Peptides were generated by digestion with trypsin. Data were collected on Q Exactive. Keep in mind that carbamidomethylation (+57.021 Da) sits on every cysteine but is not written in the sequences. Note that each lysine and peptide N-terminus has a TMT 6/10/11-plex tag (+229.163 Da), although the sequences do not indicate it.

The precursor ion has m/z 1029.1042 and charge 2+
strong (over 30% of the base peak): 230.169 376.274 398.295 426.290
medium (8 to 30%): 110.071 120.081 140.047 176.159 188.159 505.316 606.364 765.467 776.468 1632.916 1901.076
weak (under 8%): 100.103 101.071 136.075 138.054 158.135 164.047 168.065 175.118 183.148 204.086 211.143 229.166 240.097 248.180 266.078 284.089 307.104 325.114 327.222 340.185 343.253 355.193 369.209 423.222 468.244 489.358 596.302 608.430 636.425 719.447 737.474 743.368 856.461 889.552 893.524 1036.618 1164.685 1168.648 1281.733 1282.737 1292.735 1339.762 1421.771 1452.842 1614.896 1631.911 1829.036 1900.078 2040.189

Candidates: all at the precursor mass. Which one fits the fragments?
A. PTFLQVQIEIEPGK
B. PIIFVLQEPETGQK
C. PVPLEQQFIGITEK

Candidate C, PVPLEQQFIGITEK. Per candidate, the matched b and y ions number 2 for A, 2 for B and 18 for C.

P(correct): 0.99
Annotation: 230.169 intact tag | 426.290 b2 | 398.295 a2 | 376.274 y1 | 776.468 y5 | 606.364 y3 | 765.467 b5 | 505.316 y2 | 120.081 Imm-F | 636.425 b4 | 889.552 y6 | 1631.911 y12 | 1168.648 b8 | 1036.618 y7 | 183.148 int. PL-28 | 893.524 b6 | 327.222 b1 | 340.185 int. PLE | 211.143 int. PL | 468.244 int. PLEQ | 596.302 int. PLEQQ | 719.447 y4 | 608.430 a4 | 743.368 int. PLEQQF | 1292.735 y9 | 1281.733 b9 | 1164.685 y8 | 737.474 a5 | 1421.771 y10 | 101.071 Imm-Q | 1614.896 y12-17